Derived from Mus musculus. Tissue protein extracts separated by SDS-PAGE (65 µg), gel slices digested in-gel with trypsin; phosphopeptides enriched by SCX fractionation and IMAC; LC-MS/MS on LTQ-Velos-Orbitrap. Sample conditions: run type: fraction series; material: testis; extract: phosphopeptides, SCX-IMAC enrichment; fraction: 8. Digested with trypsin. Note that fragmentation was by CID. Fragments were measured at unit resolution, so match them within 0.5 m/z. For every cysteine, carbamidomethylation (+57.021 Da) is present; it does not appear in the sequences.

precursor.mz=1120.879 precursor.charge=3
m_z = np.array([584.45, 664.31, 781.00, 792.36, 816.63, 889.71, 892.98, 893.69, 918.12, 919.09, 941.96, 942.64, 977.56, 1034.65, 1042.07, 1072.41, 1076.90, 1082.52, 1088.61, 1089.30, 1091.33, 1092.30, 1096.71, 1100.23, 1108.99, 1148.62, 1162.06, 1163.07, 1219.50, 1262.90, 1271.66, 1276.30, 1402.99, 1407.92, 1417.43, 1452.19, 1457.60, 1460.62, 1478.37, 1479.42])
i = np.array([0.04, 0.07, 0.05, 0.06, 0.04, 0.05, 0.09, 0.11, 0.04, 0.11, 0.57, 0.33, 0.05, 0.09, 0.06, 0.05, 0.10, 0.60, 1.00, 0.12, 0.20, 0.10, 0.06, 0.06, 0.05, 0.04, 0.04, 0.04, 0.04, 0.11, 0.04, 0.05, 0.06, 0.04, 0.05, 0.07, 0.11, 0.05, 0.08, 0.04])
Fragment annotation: y6 (664.31) | y7 (792.36) | y15++ (781.00) | y17++ (893.69) | y18++ (941.96) | y20++ (1034.65) | y21++ (1091.33) | y22++ (1148.62) | y24++ (1262.90) | y21-H3PO4++ (1042.07) | y21-H2O++ or y21-NH3++ (1082.52) | p-H3PO4+++ (1088.61)
Peptide call: EMAVQYDVEDLGQPPKAPDTVSVVKPGS[+79.9663]PAR - 0.70; EMAVQYDVEDLGQPPKAPDT[+79.9663]VSVVKPGSPAR - 0.10; EMAVQYDVEDLGQPPKAPDTVS[+79.9663]VVKPGSPAR - 0.10
Same sequence; the site is what is uncertain.
Observed mass: 3359.615 Da